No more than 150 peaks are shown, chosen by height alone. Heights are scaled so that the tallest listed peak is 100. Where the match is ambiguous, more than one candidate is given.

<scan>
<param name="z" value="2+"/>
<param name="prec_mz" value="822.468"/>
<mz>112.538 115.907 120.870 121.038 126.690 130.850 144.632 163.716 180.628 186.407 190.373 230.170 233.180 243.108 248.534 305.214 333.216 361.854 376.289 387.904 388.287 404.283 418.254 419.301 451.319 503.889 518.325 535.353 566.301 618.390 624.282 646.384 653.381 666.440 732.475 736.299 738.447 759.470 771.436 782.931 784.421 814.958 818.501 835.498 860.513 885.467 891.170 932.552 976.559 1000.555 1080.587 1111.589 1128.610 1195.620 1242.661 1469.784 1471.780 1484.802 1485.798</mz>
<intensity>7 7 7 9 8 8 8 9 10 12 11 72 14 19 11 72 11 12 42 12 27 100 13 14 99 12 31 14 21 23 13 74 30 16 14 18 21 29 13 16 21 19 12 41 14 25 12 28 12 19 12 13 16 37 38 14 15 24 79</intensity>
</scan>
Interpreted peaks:
  305.214 intact tag
  376.289 a1
  404.283 b1
  451.319 y1
  518.325 b2
  618.390 a3
  646.384 b3
  653.381 y3
  759.470 b4
  784.421 y4
  860.513 b5
  885.467 y5
Putative IDs:
1) (+304.21)-VNQITMSDK(+304.21) | secure
Modifications: a TMTpro tag on the N-terminus and a TMTpro tag on K9 | Chemical formula: C58[13C]14H124N14[15N]4O22S | Calculated monoisotopic mass: 1642.9209 Da | Bond coverage: 7 of 8 | Organism: Mus musculus | Measured neutral mass: 1642.921 Da

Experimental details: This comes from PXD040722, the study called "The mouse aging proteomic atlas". The origin of the sample is Mus musculus. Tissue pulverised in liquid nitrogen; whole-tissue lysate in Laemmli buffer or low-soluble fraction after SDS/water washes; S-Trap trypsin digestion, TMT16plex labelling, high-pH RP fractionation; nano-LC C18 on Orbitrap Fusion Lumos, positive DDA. Conditions of this sample: strain: C57BL/6J; genotype: wild type; mixed in run: ages 6, 15, 24 and 30 months. Digestion protease: trypsin. The instrument in this experiment was Orbitrap Fusion Lumos.